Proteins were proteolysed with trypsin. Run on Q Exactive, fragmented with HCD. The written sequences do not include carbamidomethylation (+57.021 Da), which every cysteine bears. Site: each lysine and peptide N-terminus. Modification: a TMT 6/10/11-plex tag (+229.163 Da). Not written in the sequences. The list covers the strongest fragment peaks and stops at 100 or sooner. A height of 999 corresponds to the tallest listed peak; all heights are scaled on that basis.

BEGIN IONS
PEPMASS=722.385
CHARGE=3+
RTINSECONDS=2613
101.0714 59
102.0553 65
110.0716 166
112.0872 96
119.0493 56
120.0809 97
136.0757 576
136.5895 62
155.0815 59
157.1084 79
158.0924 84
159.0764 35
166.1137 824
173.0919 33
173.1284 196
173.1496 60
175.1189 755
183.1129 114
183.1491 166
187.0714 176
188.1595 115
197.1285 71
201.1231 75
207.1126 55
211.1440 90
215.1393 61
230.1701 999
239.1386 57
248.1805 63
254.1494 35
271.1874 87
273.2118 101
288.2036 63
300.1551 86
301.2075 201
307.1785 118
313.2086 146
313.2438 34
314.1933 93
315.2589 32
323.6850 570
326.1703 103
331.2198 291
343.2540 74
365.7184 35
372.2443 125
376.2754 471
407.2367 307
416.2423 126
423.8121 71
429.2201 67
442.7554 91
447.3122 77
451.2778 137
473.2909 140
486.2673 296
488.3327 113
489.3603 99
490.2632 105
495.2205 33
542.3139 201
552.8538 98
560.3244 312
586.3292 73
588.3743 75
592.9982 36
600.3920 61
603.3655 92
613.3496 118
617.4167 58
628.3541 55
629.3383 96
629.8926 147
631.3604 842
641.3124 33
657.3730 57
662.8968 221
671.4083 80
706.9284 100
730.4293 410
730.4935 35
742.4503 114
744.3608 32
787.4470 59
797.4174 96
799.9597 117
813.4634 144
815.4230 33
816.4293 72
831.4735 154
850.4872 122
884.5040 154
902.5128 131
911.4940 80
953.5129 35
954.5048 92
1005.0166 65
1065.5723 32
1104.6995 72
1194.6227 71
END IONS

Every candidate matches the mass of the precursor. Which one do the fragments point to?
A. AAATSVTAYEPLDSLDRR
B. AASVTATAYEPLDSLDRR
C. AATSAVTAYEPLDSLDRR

The answer is C, AATSAVTAYEPLDSLDRR.

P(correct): 99%
What each peak is:
y_1: 175.1189
y_2: 331.2198
y_2++: 166.1137
y_5++: 323.6850
y_8++: 486.2673
b_1: 301.2075
b_2: 372.2443
b_3: 473.2909
b_4: 560.3244
b_5: 631.3604
b_6: 730.4293
b_7: 831.4735
b_8: 902.5128
b_9: 1065.5723
b_10: 1194.6227
y_1-H2O: 157.1084
y_1-NH3: 158.0924
y_2-H2O: 313.2086
y_2-NH3: 314.1933
y_3-NH3: 429.2201
y_5-H2O: 628.3541
y_5-NH3: 629.3383
y_6-NH3: 744.3608
y_8-H2O: 953.5129
y_8-NH3: 954.5048
b_4-H2O: 542.3139
b_5-H2O: 613.3496
b_7-H2O: 813.4634
b_8-H2O: 884.5040
a_1: 273.2118
a_5: 603.3655
AT-H2O internal: 155.0815
SA internal: 159.0764
AT internal: 173.0919
VT-CO internal: 173.1284
VT-H2O internal: 183.1129
PL-CO internal: 183.1491
VT internal: 201.1231
PL internal: 211.1440
PLD internal: 326.1703
PLDSLD internal: 641.3124
imm(E): 102.0553
imm(R-NH3): 112.0872
imm(Y): 136.0757
whole tag: 230.1701